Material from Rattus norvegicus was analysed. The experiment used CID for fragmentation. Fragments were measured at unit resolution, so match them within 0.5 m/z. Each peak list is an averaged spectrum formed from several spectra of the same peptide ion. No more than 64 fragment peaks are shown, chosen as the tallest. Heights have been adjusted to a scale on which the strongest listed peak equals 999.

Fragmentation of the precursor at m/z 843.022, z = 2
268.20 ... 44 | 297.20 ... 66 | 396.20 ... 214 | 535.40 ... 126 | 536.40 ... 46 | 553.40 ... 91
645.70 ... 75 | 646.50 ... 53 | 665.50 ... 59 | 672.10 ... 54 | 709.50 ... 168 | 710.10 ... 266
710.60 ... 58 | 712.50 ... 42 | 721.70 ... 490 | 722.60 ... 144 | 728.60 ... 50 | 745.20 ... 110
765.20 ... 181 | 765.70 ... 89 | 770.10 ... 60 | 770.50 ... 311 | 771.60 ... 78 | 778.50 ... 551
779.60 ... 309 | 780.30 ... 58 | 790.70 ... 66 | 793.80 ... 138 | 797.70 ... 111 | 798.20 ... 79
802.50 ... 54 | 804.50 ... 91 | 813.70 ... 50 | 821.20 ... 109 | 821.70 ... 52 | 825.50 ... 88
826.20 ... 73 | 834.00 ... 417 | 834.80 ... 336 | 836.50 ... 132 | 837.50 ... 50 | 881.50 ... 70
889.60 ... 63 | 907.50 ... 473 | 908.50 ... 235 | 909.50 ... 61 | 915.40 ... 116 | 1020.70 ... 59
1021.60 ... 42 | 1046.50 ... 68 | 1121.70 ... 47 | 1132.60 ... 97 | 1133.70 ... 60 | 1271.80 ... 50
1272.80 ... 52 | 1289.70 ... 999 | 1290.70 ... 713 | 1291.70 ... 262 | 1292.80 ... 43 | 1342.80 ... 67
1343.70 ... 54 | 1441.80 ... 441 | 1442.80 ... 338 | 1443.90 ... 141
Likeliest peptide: VPAKPATLEPKPIVPK
Estimated probability: 99%
Molecular formula: C80H137N19O20
Explained intensity: 63%
Bond coverage: 11 of 15
From protein: Junctophilin-2 (Jph2, Q2PS20)
Location: 611-626
Species: Rattus norvegicus
Fragment annotation: b3 at 268.20, b4 at 396.20, y5-H2O at 535.40, y5 at 553.40, y13++ at 709.50, b14++ at 721.70, y14++ at 745.20, y7 at 778.50, y7 M+1 at 779.60, y15++ at 793.80, precursor-H2O++ at 834.00, y8 at 907.50, y8 M+1 at 908.50, y9 at 1020.70, y9 M+1 at 1021.60, y10 at 1121.70, b11 at 1132.60, b11 M+1 at 1133.70, y12-H2O at 1271.80, y12-NH3 at 1272.80, y12 at 1289.70, y12 M+1 at 1290.70, b13 at 1342.80, b13 M+1 at 1343.70, b14 at 1441.80, b14 M+1 at 1442.80